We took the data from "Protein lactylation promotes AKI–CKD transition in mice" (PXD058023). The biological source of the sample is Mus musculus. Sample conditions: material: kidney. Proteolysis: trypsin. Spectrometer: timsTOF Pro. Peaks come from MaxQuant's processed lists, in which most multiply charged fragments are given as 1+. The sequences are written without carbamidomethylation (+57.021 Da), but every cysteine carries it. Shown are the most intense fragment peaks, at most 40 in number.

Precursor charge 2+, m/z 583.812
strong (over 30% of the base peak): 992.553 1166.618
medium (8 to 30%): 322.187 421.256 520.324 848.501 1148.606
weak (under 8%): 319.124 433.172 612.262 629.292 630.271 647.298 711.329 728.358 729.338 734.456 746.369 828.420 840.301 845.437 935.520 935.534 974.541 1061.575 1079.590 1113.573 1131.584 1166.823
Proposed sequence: SSGSNK[hydroxyisobutyryl]VVFR (probable, 90%)
Modifications: hydroxyisobutyrylation on K6
Molecular formula: C50H83N15O17
Monoisotopic mass: 1165.6091 Da
Share of listed intensity explained: 85%
Bond coverage: 8 of 9
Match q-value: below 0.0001
Protein match: Low-density lipoprotein receptor-related protein 2 (Lrp2, A2ARV4)
Protein positions: 1990-1999
Organism: Mus musculus
Neutral mass: 1165.609 Da
Residues whose order the peaks leave open: F9-R10
Fragment assignments: y2 +FR at 322.187, y3 +V at 421.256, y4 +V at 520.324, y5 +K[hydroxyisobutyryl] at 734.456, y6 +N at 848.501, y7 +S at 935.534, y8 +G at 992.553, y9 +S at 1079.590, b4 at 319.124, b5 +N at 433.172, b6 +K[hydroxyisobutyryl] at 647.298, b7 +V at 746.369, b8 +V at 845.437, y8-H2O at 974.541, y9-H2O at 1061.575, b6-H2O at 629.292, b6-NH3 at 630.271, b7-H2O at 728.358, b7-NH3 at 729.338, b8-NH3 at 828.420, precursor at 1166.618